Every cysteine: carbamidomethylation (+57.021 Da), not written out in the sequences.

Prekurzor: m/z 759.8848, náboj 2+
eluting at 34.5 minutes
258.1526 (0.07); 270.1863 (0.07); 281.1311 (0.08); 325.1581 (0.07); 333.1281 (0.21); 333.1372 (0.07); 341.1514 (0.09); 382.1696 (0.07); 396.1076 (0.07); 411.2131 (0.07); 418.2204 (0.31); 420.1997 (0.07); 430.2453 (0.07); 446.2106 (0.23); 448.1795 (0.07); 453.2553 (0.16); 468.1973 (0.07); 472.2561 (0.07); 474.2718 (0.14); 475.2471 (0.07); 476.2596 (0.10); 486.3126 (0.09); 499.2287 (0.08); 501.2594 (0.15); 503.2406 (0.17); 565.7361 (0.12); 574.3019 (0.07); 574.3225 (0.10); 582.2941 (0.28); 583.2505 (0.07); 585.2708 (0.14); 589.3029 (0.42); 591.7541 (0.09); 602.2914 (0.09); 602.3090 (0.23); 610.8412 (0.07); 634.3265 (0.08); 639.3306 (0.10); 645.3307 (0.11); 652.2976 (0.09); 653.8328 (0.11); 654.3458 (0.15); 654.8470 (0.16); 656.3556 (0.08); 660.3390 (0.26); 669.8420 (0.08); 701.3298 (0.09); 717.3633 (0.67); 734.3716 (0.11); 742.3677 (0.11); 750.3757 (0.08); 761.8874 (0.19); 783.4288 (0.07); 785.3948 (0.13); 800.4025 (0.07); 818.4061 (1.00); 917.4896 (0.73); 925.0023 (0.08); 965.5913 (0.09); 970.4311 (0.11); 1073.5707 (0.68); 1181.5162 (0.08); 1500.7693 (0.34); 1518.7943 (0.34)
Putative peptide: MSNIGVVTGAN[+0.9840]GEIR (0.98)
Elemental formula: C62H107N19O23S
Calculated mass: 1517.7508 Da
Error: +2.8 ppm
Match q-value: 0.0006
Measured neutral mass: 1517.755 Da
Stretches of unproven order: M1-N3, G12-R15
Assignments: 270.1863 -> IGV internal, 333.1281 -> b3+, 446.2106 -> b4+, 474.2718 -> y4+, 503.2406 -> b5+, 585.2708 -> b6-NH3+, 589.3029 -> y5+, 602.2914 -> b6+, 660.3390 -> y6+, 717.3633 -> y7+, 785.3948 -> b8-NH3+, 800.4025 -> y8-H2O+, 818.4061 -> y8+, 917.4896 -> y9+, 1073.5707 -> y11+

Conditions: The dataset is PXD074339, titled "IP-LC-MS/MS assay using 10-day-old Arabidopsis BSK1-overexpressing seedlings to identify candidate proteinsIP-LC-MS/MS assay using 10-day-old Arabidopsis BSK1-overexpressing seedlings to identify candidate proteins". The sample was sourced from Arabidopsis thaliana. The proteins were cleaved with trypsin. Mass spectrometer timsTOF Pro, fragmentation CID.